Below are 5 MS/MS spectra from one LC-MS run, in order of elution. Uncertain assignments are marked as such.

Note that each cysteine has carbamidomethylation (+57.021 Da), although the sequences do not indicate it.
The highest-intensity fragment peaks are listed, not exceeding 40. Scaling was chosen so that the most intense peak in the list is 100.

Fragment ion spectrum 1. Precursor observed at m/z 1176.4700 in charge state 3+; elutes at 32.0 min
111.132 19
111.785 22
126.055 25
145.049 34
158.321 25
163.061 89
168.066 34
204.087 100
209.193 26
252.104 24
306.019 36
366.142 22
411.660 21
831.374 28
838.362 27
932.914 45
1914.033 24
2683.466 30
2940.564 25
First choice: unidentified
Measured neutral mass: 3526.388 Da

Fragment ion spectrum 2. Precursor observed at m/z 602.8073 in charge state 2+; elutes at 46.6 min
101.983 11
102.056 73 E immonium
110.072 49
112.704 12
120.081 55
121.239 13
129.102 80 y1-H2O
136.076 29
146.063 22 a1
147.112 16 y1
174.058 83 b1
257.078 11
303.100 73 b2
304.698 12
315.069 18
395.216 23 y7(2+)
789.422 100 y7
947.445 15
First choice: [Acetyl]-MEIPGSLCKK
Match confidence: 0.85
Backbone bonds with an ion: 4 of 9
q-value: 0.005
Species: Homo sapiens
Measured neutral mass: 1203.600 Da
Residues whose order the peaks leave open: P4-K9

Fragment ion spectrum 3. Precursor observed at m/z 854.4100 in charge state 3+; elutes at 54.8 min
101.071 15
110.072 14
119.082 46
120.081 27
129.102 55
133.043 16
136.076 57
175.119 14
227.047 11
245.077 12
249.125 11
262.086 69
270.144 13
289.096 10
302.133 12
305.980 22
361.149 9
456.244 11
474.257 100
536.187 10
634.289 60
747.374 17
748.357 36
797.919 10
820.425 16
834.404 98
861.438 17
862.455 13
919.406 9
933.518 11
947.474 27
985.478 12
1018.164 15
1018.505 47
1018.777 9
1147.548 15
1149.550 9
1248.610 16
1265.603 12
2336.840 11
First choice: unknown
Measured neutral mass: 2560.208 Da

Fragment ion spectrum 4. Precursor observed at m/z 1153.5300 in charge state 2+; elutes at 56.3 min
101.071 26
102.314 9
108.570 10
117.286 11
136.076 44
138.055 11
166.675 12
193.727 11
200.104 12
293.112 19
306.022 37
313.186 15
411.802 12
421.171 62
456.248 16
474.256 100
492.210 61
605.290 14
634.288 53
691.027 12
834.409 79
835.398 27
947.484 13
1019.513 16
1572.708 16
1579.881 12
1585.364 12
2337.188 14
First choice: no reliable match
Measured neutral mass: 2305.045 Da

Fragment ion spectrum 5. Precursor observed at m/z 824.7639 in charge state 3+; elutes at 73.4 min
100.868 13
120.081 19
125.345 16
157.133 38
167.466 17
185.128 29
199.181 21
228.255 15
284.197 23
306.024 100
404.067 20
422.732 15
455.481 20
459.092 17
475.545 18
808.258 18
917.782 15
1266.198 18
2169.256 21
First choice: unassigned
Measured neutral mass: 2471.270 Da

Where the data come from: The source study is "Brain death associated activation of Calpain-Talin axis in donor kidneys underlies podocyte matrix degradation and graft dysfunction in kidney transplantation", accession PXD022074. Organism(s): Homo sapiens. Sample conditions: run type: fraction series; material: kidney cortex biopsy, pooled; fraction: gel slice 11. The digesting enzyme was trypsin. Instrument: Q Exactive HF.